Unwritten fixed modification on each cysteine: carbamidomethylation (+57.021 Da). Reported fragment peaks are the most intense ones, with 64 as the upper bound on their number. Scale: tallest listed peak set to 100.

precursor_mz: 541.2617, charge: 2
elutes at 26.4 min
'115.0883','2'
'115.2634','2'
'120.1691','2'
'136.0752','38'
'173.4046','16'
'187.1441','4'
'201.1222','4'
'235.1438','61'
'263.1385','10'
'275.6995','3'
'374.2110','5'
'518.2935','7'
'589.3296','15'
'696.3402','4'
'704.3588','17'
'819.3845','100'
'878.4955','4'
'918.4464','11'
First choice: YVDDATERL
ID confidence: near certain
Runners-up: nothing close
Chemical formula: C46H72N12O18
Precursor error: +0.1 ppm
Intensity explained: 85%
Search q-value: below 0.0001
Source protein: UDP-N-acetylmuramoyl-tripeptide--D-alanyl-D-alanine ligase (murF, A0A0D8FU40)
Position in protein: 166-174
Measured neutral mass: 1080.509 Da
Stretches of unproven order: T6-L9
Labelled peaks: 518.2935 [y4]; 589.3296 [y5]; 704.3588 [y6]; 819.3845 [y7]; 918.4464 [y8]; 263.1385 [b2]; 235.1438 [a2]; 136.0752 [imm. Y]

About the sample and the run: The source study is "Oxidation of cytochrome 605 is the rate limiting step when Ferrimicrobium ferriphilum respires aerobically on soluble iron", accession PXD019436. The sample derives from Ferrimicrobium acidiphilum DSM 19497. Recorded for this sample: strain: DSM 19497; material: cells. The protease used was trypsin. Acquisition details: instrument Orbitrap Fusion, fragmentation HCD.